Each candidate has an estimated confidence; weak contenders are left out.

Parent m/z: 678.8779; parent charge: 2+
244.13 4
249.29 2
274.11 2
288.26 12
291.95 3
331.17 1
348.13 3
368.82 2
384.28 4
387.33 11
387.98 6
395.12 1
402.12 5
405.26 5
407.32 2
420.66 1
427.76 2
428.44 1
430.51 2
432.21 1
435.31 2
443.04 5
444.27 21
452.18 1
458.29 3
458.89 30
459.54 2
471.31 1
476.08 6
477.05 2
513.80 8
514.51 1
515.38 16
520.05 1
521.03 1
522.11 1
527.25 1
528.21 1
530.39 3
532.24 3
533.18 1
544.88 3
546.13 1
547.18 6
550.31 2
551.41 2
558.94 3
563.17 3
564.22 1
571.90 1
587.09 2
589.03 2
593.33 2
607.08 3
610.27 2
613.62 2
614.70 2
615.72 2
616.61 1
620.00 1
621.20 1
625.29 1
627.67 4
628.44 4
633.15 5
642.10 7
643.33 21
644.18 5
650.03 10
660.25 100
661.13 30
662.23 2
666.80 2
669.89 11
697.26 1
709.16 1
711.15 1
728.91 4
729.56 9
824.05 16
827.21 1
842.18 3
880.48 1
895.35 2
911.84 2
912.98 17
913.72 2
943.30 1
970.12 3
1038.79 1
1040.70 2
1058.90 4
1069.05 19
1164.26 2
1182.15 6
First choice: [+42.0106]-AGQESLTLAGVLR
Probability: 0.99
Modified residues: acetylation on the N-terminus
Theoretical neutral mass: 1355.7409 Da
Precursor error: +0.3 ppm
Matched intensity: 16%
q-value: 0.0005
Protein match: Small ribosomal subunit protein RACK1y (RACK1B, Q6L4F8)
Position in protein: 2-14
Organism: Oryza sativa
Neutral mass: 1355.741 Da
Order not shown by the fragments: A1-L6, T7-A9, L12-R13
Identified fragments: 288.26 = y2 | 387.33 = y3 | 444.27 = y4 | 515.38 = y5 or b5 | 610.27 = b6-H2O | 669.89 = precursor-H2O(2+) | 729.56 = y7 | 1040.70 = y10-H2O

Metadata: The sample derives from Oryza sativa. Tryptic digests of cultured rice cell proteins, optionally fractionated by SCX or IEF; nanoLC-MS/MS on an LTQ Orbitrap hybrid ion trap-orbitrap. Sample details: material: undifferentiated cultured cells; extract: tryptic digest; fraction: SCX fraction 1. Digest: trypsin. What were the spectra measured on? LTQ Orbitrap. Low-resolution MS/MS; allow 0.5 m/z on fragment masses.